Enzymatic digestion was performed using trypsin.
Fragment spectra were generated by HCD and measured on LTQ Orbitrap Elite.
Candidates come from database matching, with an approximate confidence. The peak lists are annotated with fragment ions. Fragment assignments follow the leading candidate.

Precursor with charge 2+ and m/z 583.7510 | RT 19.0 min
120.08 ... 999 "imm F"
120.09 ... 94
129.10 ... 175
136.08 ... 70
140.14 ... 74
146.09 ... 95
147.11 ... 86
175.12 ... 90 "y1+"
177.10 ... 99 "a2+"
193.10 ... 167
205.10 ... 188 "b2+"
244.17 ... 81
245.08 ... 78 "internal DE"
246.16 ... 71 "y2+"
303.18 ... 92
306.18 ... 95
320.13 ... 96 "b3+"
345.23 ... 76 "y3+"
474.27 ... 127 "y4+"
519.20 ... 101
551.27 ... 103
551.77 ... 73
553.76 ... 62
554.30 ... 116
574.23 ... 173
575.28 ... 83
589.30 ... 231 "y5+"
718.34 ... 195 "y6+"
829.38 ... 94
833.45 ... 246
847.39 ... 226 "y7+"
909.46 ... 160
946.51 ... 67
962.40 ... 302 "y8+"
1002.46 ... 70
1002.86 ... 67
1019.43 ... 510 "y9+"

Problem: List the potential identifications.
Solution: FGDEEDEVAR
Conf.: very high